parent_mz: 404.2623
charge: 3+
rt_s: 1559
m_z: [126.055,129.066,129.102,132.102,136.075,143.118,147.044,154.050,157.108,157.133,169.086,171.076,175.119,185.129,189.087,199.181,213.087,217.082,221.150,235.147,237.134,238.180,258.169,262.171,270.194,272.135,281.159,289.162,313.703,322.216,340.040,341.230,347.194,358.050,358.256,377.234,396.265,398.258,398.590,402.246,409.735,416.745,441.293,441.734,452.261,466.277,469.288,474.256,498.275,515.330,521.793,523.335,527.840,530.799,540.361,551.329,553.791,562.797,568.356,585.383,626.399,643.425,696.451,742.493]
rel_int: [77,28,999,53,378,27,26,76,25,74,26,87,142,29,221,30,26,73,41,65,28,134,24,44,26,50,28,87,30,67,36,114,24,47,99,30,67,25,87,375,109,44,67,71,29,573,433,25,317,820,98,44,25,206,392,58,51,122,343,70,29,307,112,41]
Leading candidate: RLAQVKLLNR
Certainty: 99%
Theoretical neutral mass: 1209.7670 Da
Mass error: -1.6 ppm
Intensity explained: 47%
Bond coverage: 9 of 9
Organism: Homo sapiens
Order not fixed by the main ion series: none
Marked peaks:
157.108: y(1)-H2O
157.133: internal LA-CO
175.119: y(1)
185.129: internal LA
235.147: b(4) 2+
258.169: y(4) 2+
270.194: b(2)
272.135: y(2)-NH3
289.162: y(2)
313.703: y(5)-NH3 2+
322.216: y(5) 2+
341.230: b(3)
396.265: b(7)-H2O 2+
398.258: parent-H2O 3+
398.590: parent-NH3 3+
402.246: y(3)
441.293: a(4)
452.261: b(4)-NH3
469.288: b(4)
515.330: y(4)
527.840: y(9) 2+
540.361: a(5)
551.329: b(5)-NH3
568.356: b(5)
626.399: y(5)-NH3
643.425: y(5)
696.451: b(6)
742.493: y(6)

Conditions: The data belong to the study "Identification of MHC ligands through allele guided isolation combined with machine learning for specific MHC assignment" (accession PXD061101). organism=Homo sapiens. The study tests how the acetonitrile concentration used to elute MHC class I ligands from C18 cartridges changes which ligands are recovered, including modified peptides and allele-specific ligands. Immunoprecipitated MHC eluates from one cell line lysate were split and eluted with 5%, 20%, 35%, 50% acetonitrile or a sequential mix. The data also support a new MHC class I ligand prediction algorithm. These are peptides measured without any protease digest. Tandem mass spectra were obtained on Q Exactive by means of HCD fragmentation.